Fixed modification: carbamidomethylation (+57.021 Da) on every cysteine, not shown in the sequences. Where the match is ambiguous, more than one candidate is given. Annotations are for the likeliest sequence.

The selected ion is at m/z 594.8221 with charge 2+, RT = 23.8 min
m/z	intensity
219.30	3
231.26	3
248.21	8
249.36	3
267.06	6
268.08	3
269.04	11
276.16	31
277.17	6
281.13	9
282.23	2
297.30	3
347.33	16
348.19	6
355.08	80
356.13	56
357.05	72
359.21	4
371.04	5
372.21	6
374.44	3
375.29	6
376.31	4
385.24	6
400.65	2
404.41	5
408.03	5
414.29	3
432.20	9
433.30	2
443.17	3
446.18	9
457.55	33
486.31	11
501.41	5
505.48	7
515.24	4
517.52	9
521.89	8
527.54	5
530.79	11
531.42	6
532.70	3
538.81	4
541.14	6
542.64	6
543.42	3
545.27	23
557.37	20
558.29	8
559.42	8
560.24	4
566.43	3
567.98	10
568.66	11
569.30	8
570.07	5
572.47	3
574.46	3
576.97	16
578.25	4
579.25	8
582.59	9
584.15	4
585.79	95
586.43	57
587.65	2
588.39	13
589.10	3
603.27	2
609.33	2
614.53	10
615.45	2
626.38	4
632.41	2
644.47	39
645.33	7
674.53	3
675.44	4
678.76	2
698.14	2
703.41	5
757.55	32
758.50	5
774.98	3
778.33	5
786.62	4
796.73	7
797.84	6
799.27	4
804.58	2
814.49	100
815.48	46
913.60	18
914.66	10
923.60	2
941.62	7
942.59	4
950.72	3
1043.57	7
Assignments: 385.24: y3 +HTK, 486.31: y4 +T, 557.37: y5 +A, 644.47: y6 +S, 757.55: y7 +L, 814.49: y8 +G, 913.60: y9 +V, 457.55: y9^2, 530.79: y10^2 +F, 276.16: b3 +AGF, 375.29: b4 +V, 432.20: b5 +G, 545.27: b6 +L, 632.41: b7 +S, 703.41: b8 +A, 941.62: b10 +TH, 626.38: y6-18, 1043.57: y10-17, 414.29: b5-18, 923.60: b10-18, 347.33: a4, 585.79: p-18^2, 433.30: b5 isotope, 558.29: y5 isotope, 645.33: y6 isotope, 758.50: y7 isotope, 815.48: y8 isotope, 914.66: y9 isotope, 942.59: b10 isotope
Candidate sequences:
- AGFVGLSATHTK - 0.99
Formula: C53H85N15O16
Monoisotopic mass: 1187.6299 Da
Bonds covered: 9 of 11
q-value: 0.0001

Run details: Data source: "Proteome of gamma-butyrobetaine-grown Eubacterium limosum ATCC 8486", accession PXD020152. The sample was taken from Eubacterium limosum. Sample conditions: strain: ATCC 8486; genome: CP019962.1; material: cells; treatment: gamma-butyrobetaine as growth substrate; dose: 50 mM; medium: defined anaerobic low salt medium. Proteins were cut into peptides with trypsin. These spectra were measured on Orbitrap Fusion. MS2 resolution: low (0.5 m/z tolerance).